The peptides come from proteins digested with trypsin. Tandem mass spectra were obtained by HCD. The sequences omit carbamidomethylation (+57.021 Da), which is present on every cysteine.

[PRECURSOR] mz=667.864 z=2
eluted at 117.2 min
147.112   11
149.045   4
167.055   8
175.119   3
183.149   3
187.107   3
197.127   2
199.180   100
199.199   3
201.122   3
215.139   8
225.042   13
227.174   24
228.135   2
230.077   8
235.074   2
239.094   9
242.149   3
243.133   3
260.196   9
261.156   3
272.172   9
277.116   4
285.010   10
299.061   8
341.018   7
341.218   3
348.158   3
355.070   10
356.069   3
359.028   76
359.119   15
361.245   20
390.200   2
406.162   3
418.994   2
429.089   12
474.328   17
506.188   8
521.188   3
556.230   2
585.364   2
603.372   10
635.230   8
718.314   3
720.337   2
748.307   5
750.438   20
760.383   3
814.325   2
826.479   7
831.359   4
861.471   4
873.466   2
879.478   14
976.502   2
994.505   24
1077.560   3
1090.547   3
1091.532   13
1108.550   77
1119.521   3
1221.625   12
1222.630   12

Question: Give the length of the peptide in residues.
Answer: The peptide has 11 residues.

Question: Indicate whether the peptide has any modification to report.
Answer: Negative.

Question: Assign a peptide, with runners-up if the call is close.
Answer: IINDEFELTLK [99%]

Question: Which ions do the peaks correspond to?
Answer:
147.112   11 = y1
149.045   4 = ?
167.055   8 = ?
175.119   3 = ?
183.149   3 = ?
187.107   3 = ?
197.127   2 = internal LT-H2O
199.180   100 = a2
199.199   3 = ?
201.122   3 = ?
215.139   8 = internal LT
225.042   13 = ?
227.174   24 = b2
228.135   2 = internal IN
230.077   8 = internal ND
235.074   2 = ?
239.094   9 = ?
242.149   3 = ?
243.133   3 = internal EL
260.196   9 = y2
261.156   3 = ?
272.172   9 = ?
277.116   4 = internal EF
285.010   10 = ?
299.061   8 = ?
341.018   7 = ?
341.218   3 = b3
348.158   3 = ?
355.070   10 = ?
356.069   3 = ?
359.028   76 = ?
359.119   15 = internal NDE
361.245   20 = y3
390.200   2 = internal FEL
406.162   3 = internal EFE
418.994   2 = ?
429.089   12 = ?
474.328   17 = y4
506.188   8 = internal NDEF
521.188   3 = internal DEFE
556.230   2 = ?
585.364   2 = y5-H2O
603.372   10 = y5
635.230   8 = ?
718.314   3 = ?
720.337   2 = ?
748.307   5 = ?
750.438   20 = y6
760.383   3 = ?
814.325   2 = ?
826.479   7 = ?
831.359   4 = ?
861.471   4 = y7-H2O
873.466   2 = ?
879.478   14 = y7
976.502   2 = y8-H2O
994.505   24 = y8
1077.560   3 = ?
1090.547   3 = y9-H2O
1091.532   13 = y9-NH3
1108.550   77 = y9
1119.521   3 = ?
1221.625   12 = y10
1222.630   12 = y10+i